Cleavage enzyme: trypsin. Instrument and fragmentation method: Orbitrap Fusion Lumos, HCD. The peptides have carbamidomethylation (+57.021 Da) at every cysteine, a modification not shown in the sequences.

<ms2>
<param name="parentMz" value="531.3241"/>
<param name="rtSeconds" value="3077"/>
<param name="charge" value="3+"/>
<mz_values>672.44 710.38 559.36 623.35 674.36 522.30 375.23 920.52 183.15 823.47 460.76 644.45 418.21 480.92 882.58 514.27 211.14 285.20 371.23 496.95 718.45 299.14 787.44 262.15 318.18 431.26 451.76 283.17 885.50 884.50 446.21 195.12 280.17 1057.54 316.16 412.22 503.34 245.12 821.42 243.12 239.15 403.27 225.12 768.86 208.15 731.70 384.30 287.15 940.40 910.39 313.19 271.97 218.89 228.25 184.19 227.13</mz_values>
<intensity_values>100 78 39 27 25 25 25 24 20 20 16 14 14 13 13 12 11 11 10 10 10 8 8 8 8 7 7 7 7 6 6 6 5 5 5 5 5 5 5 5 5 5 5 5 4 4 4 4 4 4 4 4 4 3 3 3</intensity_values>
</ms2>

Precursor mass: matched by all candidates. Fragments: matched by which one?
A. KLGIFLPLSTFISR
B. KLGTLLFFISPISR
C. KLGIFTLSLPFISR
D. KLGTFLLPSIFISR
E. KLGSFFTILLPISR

A fits best.

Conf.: 0.99
Matched peaks:
mz,ion
183.15,internal LP-CO
211.14,internal LP
245.12,y2-NH3
262.15,y2
318.18,internal GIF
375.23,y3
431.26,internal LGIF
451.76,y8-H2O++
460.76,y8++
522.30,y4
559.36,b5
623.35,y5
644.45,a6
672.44,b6
710.38,y6
823.47,y7
882.58,b8
920.52,y8